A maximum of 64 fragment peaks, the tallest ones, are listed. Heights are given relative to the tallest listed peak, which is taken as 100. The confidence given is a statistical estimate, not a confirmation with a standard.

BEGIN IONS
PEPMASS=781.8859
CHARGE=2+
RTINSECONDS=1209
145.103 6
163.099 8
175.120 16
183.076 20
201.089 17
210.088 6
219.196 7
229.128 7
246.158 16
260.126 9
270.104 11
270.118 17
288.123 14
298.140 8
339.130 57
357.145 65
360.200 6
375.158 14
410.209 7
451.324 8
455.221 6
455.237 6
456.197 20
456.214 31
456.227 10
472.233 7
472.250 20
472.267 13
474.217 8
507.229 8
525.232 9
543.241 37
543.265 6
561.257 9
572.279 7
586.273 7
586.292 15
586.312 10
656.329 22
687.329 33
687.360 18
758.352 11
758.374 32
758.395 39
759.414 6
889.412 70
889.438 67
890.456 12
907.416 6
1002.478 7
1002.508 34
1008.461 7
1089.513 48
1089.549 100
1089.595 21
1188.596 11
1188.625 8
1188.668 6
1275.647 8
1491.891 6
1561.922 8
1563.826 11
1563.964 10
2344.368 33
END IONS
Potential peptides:
  (ac)-SASSVSIMATNPEAR (99%)
Molecular formula: C63H107N19O25S; Theoretical neutral mass: 1561.7406 Da; Mass error: +10.6 ppm; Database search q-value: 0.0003; Neutral mass: 1561.757 Da
Assigned peaks: 175.120 [y1], 183.076 [b2-H2O], 201.089 [b2], 229.128 [y2-NH3], 246.158 [y2], 260.126 [a3], 270.104 [b3-H2O], 288.123 [b3], 298.140 [internal PEA], 357.145 [b4-H2O], 375.158 [b4], 455.221 [y4-NH3], 456.214 [b5-H2O], 472.250 [y4], 474.217 [b5], 543.241 [b6-H2O], 561.257 [b6], 586.292 [y5], 656.329 [b7-H2O], 687.329 [y6], 758.374 [y7], 889.412 [y8], 1002.508 [y9], 1089.549 [y10], 1188.596 [y11], 1275.647 [y12]

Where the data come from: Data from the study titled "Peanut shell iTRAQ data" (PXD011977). The sample material stems from Arachis hypogaea. Experimental condition: run type: fraction series; material: shell; extract: high-pH reversed-phase peptide fraction; itraq channels: mixed treatment conditions. Proteolysis: trypsin. Data were collected on TripleTOF 5600.